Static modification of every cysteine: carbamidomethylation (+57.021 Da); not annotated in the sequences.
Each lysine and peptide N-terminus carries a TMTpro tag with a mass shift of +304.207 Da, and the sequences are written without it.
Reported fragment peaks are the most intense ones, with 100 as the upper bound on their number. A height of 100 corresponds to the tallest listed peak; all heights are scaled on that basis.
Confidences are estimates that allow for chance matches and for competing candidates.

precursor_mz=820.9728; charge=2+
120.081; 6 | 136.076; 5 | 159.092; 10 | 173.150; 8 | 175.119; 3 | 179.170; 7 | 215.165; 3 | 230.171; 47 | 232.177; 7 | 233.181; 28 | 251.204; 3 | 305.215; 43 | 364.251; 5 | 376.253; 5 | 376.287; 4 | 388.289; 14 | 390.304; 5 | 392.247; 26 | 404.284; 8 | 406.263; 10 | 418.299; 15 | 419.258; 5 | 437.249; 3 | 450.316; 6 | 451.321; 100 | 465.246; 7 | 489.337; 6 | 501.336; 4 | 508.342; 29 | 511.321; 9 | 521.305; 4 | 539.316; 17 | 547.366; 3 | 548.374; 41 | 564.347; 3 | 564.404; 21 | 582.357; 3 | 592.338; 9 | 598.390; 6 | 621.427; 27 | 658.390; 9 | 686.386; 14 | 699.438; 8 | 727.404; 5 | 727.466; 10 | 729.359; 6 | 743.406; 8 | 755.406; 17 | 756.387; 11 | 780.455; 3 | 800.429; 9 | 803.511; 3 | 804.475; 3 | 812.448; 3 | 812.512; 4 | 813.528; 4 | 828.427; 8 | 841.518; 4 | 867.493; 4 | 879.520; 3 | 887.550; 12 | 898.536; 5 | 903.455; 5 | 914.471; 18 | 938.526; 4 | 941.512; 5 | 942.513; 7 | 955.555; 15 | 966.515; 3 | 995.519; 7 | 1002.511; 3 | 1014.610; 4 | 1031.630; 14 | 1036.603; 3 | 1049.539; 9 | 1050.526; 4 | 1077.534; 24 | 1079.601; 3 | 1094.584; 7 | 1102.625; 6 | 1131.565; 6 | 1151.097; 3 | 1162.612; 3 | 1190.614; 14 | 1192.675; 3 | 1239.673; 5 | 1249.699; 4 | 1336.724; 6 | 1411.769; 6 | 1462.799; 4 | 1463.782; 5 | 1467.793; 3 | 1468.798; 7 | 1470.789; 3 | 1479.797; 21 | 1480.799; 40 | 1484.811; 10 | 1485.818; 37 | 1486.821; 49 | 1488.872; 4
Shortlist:
1) SFFGGNYIK (confidence 0.99)
Formula: C66[13C]14H119N13[15N]4O19; Protein match: Cocaine esterase (CES2, O00748); Order not fixed by the main ion series: none
Annotation: 451.321 [y1] | 564.404 [y2] | 727.466 [y3] | 841.518 [y4] | 898.536 [y5] | 955.555 [y6] | 1102.625 [y7] | 1249.699 [y8] | 392.247 [b1] | 539.316 [b2] | 686.386 [b3] | 743.406 [b4] | 800.429 [b5] | 914.471 [b6] | 1077.534 [b7] | 1190.614 [b8] | 938.526 [y6-NH3] | 521.305 [b2-H2O] | 364.251 [a1] | 511.321 [a2] | 658.390 [a3] | 1049.539 [a7] | 812.448 [precursor-NH3++] | 120.081 [immonium F] | 136.076 [immonium Y] | 305.215 [tag ion]

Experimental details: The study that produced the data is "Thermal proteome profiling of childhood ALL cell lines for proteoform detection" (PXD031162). Source species: Homo sapiens. Recorded for this sample: material: cells; health: childhood B cell precursor acute lymphoblastic leukemia; extract: soluble protein after heat treatment; fraction: 56. Protease: trypsin. Instrument: Q Exactive HF (fragmentation by HCD).